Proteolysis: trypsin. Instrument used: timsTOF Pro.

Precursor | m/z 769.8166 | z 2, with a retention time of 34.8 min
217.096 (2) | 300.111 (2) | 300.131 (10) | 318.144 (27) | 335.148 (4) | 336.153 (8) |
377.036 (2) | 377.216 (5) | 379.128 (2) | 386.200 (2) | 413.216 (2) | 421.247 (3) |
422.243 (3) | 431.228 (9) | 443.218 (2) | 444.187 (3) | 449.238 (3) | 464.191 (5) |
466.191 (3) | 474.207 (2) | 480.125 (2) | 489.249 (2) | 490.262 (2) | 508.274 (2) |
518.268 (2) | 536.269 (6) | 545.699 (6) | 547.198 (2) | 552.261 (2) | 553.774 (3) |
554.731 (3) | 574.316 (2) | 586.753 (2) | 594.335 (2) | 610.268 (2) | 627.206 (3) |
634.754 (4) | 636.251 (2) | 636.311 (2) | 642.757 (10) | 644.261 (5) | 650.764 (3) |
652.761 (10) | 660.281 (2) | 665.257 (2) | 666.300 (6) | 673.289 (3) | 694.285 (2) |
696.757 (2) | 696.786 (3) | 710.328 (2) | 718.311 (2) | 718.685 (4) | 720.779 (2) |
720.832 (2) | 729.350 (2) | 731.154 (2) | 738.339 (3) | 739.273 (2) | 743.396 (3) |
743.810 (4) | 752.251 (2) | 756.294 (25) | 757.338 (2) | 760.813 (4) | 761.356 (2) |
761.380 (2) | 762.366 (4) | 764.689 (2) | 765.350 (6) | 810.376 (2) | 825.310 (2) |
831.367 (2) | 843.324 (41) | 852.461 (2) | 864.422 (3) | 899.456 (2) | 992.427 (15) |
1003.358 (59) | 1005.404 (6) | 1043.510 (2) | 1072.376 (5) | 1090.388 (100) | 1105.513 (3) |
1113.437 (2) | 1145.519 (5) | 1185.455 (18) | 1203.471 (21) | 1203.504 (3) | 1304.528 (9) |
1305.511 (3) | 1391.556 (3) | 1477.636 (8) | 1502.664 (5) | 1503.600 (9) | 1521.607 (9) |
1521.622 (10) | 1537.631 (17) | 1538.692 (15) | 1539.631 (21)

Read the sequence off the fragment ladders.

In neutral form, the 2+ precursor at m/z 769.8166 has a mass of 1537.619 Da.

Start at 19.018 (water plus a proton) and follow the y series from the C-terminus:
y2 335.148: +316.130 = maybe C(+57.02) + R; order not shown
y3 464.191: +129.043 = E
y5 756.294: +292.103 = maybe E + Y; order not shown
y6 843.324: +87.030 = S
y7 1003.358: +160.034 = C(+57.02)
y8 1090.388: +87.030 = S
y9 1203.471: +113.083 = L/I
y10 1304.528: +101.057 = T
y11 1391.556: +87.028 = S
Between the last y ion and the whole peptide (MH+): 147.07 = F

b series, reading in from the N-terminus, initial value a proton (1.007):
b? 336.153: +335.146 = unidentified residues
b? 449.238: +113.085 = L/I
b? 536.269: +87.031 = S

From these steps alone: FSTLSC[+57.0215]S[292.103]E[316.130]. Leu and Ile weigh the same, so both are written L.

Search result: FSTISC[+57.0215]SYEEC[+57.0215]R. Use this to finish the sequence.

The gap of 292.103 is YE, calculated 292.106.
The gap of 316.130 is C[+57.0215]R, calculated 316.132.
The whole peptide comes to 1537.618 Da, against 1537.619 measured.

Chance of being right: 0.99
Peak annotations:
| m/z | ion |
|---|---|
| 335.148 | y2 |
| 464.191 | y3 |
| 756.294 | y5 |
| 843.324 | y6 |
| 1003.358 | y7 |
| 1090.388 | y8 |
| 545.699 | y8++ |
| 1203.471 | y9 |
| 1304.528 | y10 |
| 652.761 | y10++ |
| 1391.556 | y11 |
| 336.153 | b3 |
| 449.238 | b4 |
| 536.269 | b5 |
| 739.273 | y5-NH3 |
| 825.310 | y6-H2O |
| 1072.376 | y8-H2O |
| 1185.455 | y9-H2O |
| 217.096 | b2-H2O |
| 318.144 | b3-H2O |
| 431.228 | b4-H2O |
| 508.274 | a5 |
| 760.813 | precursor-H2O++ |